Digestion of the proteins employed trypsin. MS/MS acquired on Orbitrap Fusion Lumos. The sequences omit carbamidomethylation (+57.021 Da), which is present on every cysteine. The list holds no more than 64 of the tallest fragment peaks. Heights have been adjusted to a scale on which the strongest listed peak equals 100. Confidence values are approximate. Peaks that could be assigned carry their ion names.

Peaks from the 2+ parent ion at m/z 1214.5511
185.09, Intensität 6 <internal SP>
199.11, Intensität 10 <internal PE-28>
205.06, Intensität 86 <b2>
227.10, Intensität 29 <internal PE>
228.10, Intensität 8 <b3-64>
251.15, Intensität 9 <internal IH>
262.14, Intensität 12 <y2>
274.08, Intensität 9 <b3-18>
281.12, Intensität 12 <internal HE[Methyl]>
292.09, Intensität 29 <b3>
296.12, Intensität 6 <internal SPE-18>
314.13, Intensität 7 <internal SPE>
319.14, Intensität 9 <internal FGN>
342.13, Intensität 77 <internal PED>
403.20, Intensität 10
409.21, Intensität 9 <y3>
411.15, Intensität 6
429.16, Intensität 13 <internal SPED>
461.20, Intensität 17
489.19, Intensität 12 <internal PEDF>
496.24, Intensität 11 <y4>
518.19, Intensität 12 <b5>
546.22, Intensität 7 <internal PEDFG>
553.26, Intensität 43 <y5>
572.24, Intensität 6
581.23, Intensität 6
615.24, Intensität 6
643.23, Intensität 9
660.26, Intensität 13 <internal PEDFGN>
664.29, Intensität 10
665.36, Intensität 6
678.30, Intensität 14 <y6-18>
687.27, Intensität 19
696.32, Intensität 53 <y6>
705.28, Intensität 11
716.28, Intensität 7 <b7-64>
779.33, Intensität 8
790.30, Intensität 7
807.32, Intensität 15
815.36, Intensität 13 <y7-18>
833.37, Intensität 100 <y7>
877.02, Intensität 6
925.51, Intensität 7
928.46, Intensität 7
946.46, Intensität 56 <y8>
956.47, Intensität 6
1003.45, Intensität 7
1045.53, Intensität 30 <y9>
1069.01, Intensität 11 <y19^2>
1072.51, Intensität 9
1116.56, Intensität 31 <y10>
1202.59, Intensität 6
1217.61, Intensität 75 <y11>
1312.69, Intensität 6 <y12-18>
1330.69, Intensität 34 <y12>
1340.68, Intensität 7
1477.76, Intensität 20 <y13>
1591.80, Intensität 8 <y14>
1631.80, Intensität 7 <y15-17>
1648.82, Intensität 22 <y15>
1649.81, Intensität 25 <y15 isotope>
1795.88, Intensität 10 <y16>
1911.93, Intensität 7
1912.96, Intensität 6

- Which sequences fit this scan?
  M[Oxidation]GSPEDFGNFITAVIHE[Methyl]GSFDK
Match confidence: probable
Other candidates: nothing close